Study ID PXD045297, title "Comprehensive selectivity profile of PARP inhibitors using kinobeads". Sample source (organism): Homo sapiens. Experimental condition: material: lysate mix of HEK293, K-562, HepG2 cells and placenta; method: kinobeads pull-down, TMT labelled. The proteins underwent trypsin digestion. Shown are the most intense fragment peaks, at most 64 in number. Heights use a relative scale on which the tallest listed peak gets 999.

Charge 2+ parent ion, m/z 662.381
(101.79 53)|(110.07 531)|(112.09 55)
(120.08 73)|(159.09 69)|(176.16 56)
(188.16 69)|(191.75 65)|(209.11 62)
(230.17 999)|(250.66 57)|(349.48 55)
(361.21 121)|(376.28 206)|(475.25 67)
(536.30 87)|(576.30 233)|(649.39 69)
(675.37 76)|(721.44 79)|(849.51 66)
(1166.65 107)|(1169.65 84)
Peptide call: (tmt)-MNTVLC(cam)K(tmt)
Confidence: very strong
Theoretical neutral mass: 1322.7456 Da | Bond coverage: 6 of 6 | Protein match: Acyl-CoA dehydrogenase family member 10 (ACAD10, Q6JQN1) | Position in protein: 391-397 | Observed mass: 1322.747 Da | Specificity: one end was not made by the enzyme | Residues whose order the peaks leave open: none
Ions assigned: [(230.17, "tag ion"), (361.21, "b1"), (376.28, "y1"), (475.25, "b2"), (536.30, "y2"), (576.30, "b3"), (649.39, "y3"), (675.37, "b4"), (849.51, "y5")]